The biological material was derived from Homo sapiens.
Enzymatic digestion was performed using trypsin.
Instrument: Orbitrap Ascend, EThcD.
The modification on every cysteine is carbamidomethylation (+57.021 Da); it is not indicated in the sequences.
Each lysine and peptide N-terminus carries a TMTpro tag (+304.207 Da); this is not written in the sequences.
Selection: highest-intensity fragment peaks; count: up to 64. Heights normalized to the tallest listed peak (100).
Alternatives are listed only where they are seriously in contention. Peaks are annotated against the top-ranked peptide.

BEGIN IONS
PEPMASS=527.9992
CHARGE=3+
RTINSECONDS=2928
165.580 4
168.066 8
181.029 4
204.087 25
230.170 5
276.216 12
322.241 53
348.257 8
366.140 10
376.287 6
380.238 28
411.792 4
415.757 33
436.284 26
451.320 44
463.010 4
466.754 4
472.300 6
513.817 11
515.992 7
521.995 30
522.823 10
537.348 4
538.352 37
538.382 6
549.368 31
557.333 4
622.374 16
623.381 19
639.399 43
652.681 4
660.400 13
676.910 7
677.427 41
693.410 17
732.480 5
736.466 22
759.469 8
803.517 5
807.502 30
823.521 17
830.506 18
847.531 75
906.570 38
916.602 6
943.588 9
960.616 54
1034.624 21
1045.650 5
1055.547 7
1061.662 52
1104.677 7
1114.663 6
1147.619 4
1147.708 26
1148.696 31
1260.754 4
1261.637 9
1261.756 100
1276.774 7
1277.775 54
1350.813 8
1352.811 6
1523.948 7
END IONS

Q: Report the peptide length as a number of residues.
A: 9 residues long.

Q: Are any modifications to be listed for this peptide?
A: No.

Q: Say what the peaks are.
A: 451.320 [y1+ +K] | 538.352 [y2+ +S] | 639.399 [y3+ +T] | 823.521 [y5+ +AL] | 623.381 [z3+ +TSK] | 736.466 [z4+ +L] | 807.502 [z5+ +A] | 906.570 [z6+ +V] | 1034.624 [z7+ +Q] | 1147.708 [z8+ +L] | 660.400 [b3+ +NLQ] | 759.469 [b4+ +V] | 830.506 [b5+ +A] | 943.588 [b6+ +L] | 436.284 [c1+ +N] | 549.368 [c2+ +L] | 677.427 [c3+ +Q] | 847.531 [c5+ +VA] | 960.616 [c6+ +L] | 1061.662 [c7+ +T] | 1148.696 [c8+ +S] | 622.374 [y3-NH3+] | 521.995 [precursor-H2O+++]

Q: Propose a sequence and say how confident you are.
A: NLQVALTSK (0.99)